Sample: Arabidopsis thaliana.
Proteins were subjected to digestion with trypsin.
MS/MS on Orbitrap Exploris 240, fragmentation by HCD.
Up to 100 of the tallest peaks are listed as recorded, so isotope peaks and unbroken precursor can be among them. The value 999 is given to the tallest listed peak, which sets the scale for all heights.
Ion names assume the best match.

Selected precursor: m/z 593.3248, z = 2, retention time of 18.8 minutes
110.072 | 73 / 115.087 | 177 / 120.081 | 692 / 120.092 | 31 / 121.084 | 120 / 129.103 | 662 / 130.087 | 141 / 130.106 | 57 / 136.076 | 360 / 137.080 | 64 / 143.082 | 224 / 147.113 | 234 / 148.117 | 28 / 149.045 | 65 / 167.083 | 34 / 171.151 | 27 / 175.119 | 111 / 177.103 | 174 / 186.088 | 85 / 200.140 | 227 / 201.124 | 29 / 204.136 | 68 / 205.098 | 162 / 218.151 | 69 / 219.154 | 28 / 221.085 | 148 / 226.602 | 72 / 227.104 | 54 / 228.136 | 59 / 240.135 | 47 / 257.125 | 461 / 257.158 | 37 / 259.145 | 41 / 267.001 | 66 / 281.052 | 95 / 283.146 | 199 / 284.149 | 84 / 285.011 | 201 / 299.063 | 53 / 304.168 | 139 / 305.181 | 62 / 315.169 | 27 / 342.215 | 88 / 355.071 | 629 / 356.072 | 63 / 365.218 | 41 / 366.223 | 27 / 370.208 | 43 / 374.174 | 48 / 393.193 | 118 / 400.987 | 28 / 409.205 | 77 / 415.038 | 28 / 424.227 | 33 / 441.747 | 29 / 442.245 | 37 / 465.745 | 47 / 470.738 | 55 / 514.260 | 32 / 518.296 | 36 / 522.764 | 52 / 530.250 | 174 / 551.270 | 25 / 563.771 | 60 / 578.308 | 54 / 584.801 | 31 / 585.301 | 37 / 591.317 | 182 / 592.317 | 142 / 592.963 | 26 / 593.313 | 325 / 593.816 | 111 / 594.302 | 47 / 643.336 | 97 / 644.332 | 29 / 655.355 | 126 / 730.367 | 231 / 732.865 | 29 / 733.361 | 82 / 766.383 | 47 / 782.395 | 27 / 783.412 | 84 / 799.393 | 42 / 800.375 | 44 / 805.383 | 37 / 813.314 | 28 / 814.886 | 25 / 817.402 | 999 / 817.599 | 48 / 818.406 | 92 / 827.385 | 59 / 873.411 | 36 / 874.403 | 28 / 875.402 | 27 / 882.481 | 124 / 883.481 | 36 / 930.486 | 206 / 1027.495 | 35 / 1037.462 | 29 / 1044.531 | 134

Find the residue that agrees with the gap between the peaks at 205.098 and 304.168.
A gap of 99.070 fits valine (V), residue mass 99.068.

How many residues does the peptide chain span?
Number of residues: 11.

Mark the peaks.
| m/z | ion |
|---|---|
| 147.113 | y1+ |
| 204.136 | y2+ |
| 305.181 | y3+ |
| 518.296 | y5+ |
| 655.355 | y6+ |
| 783.412 | y7+ |
| 882.481 | y8+ |
| 441.747 | y8++ |
| 205.098 | b2+ |
| 304.168 | b3+ |
| 782.395 | b7+ |
| 129.103 | y1-H2O+ |
| 130.087 | y1-NH3+ |
| 766.383 | y7-NH3+ |
| 514.260 | b5-NH3+ |
| 177.103 | a2+ |
| 584.801 | prec-NH3++ |
| 315.169 | internal NVT |
| 110.072 | imm H |
| 120.081 | imm F |
| 121.084 | imm F isotope |
| 130.106 | y1-H2O+ isotope |
| 148.117 | y1+ isotope |
| 585.301 | prec-NH3++ isotope |
| 883.481 | y8+ isotope |

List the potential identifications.
GFVVQHNVTGK
Reliability: 99%

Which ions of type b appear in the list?
b2, b3 and b7.

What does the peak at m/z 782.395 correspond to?
m/z 782.395 is identified as b7+, representing the first 7 residues (GFVVQHN), charge 1+.

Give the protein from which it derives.
Chlorophyll a-b binding protein 4, chloroplastic (LHCA4, P27521), residues 218 to 228 (shared; other genes: 1).

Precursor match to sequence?
The calculated m/z comes out at 593.3224, for an error of +4.1 ppm.